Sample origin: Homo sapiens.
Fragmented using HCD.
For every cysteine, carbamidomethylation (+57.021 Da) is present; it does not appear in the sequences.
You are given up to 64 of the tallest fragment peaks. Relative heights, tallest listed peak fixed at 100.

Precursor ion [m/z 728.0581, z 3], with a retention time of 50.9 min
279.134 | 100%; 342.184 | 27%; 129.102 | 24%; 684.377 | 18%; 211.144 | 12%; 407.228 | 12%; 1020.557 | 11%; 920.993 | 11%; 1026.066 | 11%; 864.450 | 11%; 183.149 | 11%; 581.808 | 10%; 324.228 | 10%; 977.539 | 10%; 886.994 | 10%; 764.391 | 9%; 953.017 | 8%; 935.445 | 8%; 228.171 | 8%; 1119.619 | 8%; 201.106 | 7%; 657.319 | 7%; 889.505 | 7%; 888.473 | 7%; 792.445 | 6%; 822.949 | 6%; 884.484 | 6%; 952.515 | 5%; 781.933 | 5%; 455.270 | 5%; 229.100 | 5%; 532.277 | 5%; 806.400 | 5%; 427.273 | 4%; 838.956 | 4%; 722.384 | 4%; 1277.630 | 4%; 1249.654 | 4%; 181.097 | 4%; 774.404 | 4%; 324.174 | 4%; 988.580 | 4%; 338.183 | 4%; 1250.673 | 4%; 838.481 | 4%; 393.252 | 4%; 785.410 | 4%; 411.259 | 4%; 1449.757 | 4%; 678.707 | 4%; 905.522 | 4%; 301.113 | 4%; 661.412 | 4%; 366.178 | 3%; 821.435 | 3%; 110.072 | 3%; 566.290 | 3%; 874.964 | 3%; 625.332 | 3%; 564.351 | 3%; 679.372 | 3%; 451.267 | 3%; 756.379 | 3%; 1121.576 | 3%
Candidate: MPLLSLHLDVKENGEVKPY
How sure: confident
Could also be: -
PTMs: none | Elemental formula: C99H160N24O29S | Monoisotopic mass: 2181.1504 Da | Precursor error: +1.0 ppm | Bonds covered: 14 of 18 | From protein: COMM domain-containing protein 8 (COMMD8, Q9NX08) | Protein's organism: Homo sapiens | Measured neutral mass: 2181.152 Da
What each peak is: y2 279.134 | y3 407.228 | y7 806.400 | y8 935.445 | y9(2+) 532.277 | y10(2+) 581.808 | y11 1277.630 | y13(2+) 764.391 | y15(2+) 864.450 | y16(2+) 920.993 | y17(2+) 977.539 | y18(2+) 1026.066 | y18(3+) 684.377 | b2 229.100 | b3 342.184 | b4 455.270 | b7 792.445 | b8 905.522 | b9 1020.557 | b10 1119.619 | b14(2+) 774.404 | b16(2+) 888.473 | b17(2+) 952.515 | b3-18 324.174 | a2 201.106 | a4 427.273 | precursor-17(3+) 722.384 | PL-28 internal 183.149 | PL internal 211.144 | VK internal 228.171 | ENG internal 301.113 | PLL internal 324.228 | SLH internal 338.183 | HLD internal 366.178 | PLLS internal 411.259 | LSLH internal 451.267 | Imm-H 110.072 | b17(2+) 13C 953.017